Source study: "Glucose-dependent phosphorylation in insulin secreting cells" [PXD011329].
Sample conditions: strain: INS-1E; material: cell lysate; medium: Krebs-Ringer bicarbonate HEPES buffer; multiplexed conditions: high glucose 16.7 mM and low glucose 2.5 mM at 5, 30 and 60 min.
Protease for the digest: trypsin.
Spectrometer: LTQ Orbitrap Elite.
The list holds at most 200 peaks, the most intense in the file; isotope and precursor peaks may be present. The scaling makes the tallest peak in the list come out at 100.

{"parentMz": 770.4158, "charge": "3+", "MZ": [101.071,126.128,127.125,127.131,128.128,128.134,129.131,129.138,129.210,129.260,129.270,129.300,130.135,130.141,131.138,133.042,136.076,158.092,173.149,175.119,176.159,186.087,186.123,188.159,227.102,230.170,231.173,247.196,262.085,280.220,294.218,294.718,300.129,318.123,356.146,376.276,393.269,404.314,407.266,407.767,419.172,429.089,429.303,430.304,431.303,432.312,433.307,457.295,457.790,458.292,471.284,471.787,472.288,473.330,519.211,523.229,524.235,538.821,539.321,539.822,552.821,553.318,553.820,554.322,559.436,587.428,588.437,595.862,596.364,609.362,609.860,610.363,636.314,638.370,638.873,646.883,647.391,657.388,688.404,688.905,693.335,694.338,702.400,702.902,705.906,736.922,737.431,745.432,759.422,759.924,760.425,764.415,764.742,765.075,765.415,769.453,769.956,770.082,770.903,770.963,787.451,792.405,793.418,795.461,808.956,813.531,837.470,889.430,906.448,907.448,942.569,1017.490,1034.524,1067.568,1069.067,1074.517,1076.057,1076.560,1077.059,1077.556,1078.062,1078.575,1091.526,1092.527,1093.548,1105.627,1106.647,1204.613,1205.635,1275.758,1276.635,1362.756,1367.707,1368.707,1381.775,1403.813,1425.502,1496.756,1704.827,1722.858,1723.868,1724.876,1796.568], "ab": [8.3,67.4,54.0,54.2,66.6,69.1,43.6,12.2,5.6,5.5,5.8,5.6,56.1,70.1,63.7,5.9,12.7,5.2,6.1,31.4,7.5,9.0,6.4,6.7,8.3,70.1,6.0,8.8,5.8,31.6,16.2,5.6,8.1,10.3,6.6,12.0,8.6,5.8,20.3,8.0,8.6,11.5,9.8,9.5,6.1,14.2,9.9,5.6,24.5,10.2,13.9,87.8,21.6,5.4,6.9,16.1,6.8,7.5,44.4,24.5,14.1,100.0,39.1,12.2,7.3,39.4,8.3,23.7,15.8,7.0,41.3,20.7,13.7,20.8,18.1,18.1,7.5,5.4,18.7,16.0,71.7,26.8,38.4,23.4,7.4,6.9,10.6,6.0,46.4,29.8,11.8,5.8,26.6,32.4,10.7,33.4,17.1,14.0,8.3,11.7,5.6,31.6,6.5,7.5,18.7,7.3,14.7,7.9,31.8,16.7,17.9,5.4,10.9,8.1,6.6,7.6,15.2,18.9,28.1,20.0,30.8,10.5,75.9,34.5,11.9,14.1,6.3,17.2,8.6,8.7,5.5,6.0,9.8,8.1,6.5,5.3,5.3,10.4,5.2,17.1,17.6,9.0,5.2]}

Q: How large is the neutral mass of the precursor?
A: It is 2308.226 Da, since (m/z − 1.00728) × 3 gives that value.

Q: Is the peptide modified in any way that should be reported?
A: Yes, list a TMT 6/10/11-plex tag on the N-terminus, a TMT 6/10/11-plex tag on K1 and carbamidomethylation on C15.

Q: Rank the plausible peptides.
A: [+229.1629]-K[+229.1629]PEEYIGQNVGLSTC[+57.0215]R
Match confidence: 99%
Next best: none in contention

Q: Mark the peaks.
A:
- b5^2, 553.318
- b4^2, 471.787
- y10, 1091.526
- y6, 693.335
- reporter ion, 130.141
- tag ion, 230.170
- reporter ion, 128.134
- reporter ion, 126.128
- reporter ion, 128.128
- reporter ion, 131.138
- reporter ion, 130.135
- reporter ion, 127.131
- reporter ion, 127.125
- b9^2, 759.422
- reporter ion, 129.131
- b6^2, 609.860
- b1, 587.428
- b5^2 M+1, 553.820
- b8^2, 702.400
- y10 M+1, 1092.527
- prec-NH3^3 M+1, 765.075
- y8, 906.448
- y7, 792.405
- y1, 175.119
- b9^2 M+1, 759.924
- y6 M+1, 694.338
- prec-NH3^3, 764.742
- b8^2 M+1, 702.902
- b4^2 M+1, 472.288
- b7^2, 638.370
- b6^2 M+1, 610.363
- b3^2, 407.266
- b10^2, 808.956
- b7^2 M+1, 638.873
- b4, 942.569
- y11, 1204.613
- y8 M+1, 907.448
- b1^2, 294.218
- y4, 523.229
- b11^2, 837.470
- b5, 1105.627
- y5, 636.314
- imm(Y), 136.076
- reporter ion, 129.138
- b5^2 M+2, 554.322
- b9^2 M+2, 760.425
- prec-NH3^3 M+2, 765.415
- y2-NH3, 318.123
- internal GQ, 186.087
- y3-NH3, 419.172
- b1 M+1, 588.437
- internal PE, 227.102
- imm(Q), 101.071
- internal GQN, 300.129
- b3^2 M+1, 407.767
- b3, 813.531
- a1, 559.436
- internal PEEY, 519.211
- y4 M+1, 524.235
- internal PEE, 356.146
- tag ion M+1, 231.173
- imm(C(cam)), 133.042
- internal TC[+57.0215], 262.085
- prec-H2O^3, 764.415
- b1^2 M+1, 294.718
- y1-NH3, 158.092

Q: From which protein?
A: NmrA-like family domain-containing protein 1 (Fragments) (Nmral1, P86172), residues 80 to 95 (other genes whose proteins hold it: 1).